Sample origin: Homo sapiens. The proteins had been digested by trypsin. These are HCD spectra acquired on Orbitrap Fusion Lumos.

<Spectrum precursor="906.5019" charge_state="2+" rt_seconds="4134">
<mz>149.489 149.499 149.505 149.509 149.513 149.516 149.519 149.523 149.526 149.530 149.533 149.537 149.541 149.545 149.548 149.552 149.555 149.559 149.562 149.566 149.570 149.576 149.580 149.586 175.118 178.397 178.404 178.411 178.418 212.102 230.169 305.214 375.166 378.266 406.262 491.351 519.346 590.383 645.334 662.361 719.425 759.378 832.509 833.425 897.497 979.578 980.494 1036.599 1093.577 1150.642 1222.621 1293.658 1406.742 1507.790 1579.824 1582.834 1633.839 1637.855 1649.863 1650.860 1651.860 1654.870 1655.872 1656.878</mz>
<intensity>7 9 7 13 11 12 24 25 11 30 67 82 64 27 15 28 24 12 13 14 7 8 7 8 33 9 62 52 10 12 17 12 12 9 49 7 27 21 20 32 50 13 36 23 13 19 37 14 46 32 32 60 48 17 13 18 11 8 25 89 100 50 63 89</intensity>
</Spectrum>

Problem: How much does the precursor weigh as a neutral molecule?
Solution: With 1.00728 as the proton mass, (m/z − 1.00728) × 2 = 1810.989 Da.

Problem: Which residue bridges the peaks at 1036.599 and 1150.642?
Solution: The distance between the peaks is 114.043, which fits the residue mass of asparagine (N), 114.043.

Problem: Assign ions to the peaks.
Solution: y1 175.118, y5 662.361, y7 833.425, y8 980.494, y9 1093.577, y10 1222.621, y11 1293.658, y12 1406.742, b1 406.262, b2 519.346, b3 590.383, b4 719.425, b5 832.509, b6 979.578, b7 1036.599, b8 1150.642, y5-NH3 645.334, y6-NH3 759.378, a1 378.266, a2 491.351, prec-H2O 2+ 897.497, internal-PNY 375.166, whole tag 305.214

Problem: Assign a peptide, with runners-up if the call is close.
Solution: (+304.21)-TIAEIFGNPNYLR
ID confidence: 0.99
Not ruled out: none